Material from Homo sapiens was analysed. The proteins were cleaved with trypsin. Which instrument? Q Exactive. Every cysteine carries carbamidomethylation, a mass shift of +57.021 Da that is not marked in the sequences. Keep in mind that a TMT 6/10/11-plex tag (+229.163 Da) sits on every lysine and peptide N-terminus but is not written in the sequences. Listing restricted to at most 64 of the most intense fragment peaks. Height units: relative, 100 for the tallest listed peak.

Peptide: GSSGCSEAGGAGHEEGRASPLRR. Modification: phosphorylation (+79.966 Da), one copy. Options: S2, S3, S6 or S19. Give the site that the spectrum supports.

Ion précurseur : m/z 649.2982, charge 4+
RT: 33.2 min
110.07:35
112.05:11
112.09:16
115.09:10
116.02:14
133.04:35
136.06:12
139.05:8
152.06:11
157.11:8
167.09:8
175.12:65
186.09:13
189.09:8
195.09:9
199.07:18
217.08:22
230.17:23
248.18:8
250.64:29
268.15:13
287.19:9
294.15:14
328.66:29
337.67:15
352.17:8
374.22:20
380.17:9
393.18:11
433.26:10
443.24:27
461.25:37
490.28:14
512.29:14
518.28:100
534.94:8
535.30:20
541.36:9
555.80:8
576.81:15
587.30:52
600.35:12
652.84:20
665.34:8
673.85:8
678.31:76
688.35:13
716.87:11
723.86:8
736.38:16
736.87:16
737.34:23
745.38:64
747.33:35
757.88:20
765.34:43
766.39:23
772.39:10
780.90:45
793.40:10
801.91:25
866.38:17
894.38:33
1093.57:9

S19, not S6, is consistent with b6 at 765.34 and b7 at 894.38. The evidence from b4 at 518.28, b5 at 678.31 and b6 at 765.34 fits S19 and not S3. A modification at S19 accounts for b4 at 518.28, b5 at 678.31 and b6 at 765.34, whereas one at S2 does not. The site is S19, and the peptide is written GSSGCSEAGGAGHEEGRAS(+79.97)PLRR.

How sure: near certain
Annotation:
m/z 175.12: y1
m/z 541.36: y4
m/z 287.19: b1
m/z 374.22: b2
m/z 461.25: b3
m/z 518.28: b4
m/z 678.31: b5
m/z 765.34: b6
m/z 894.38: b7
m/z 157.11: y1-H2O
m/z 512.29: y9-H3PO4^2+
m/z 576.81: y10-H3PO4^2+
m/z 673.85: y12-H3PO4^2+
m/z 766.39: y15-H3PO4^2+
m/z 801.91: y16-H3PO4^2+
m/z 443.24: b3-H2O
m/z 747.33: b6-H2O
m/z 433.26: a3
m/z 490.28: a4
m/z 737.34: a6
m/z 167.09: int. GH-CO
m/z 186.09: int. AGG
m/z 189.09: int. SE-CO
m/z 195.09: int. GH
m/z 199.07: int. SE-H2O
m/z 217.08: int. SE
m/z 110.07: immonium H
m/z 112.09: immonium R-NH3
m/z 133.04: immonium C(cam)
m/z 230.17: cleaved tag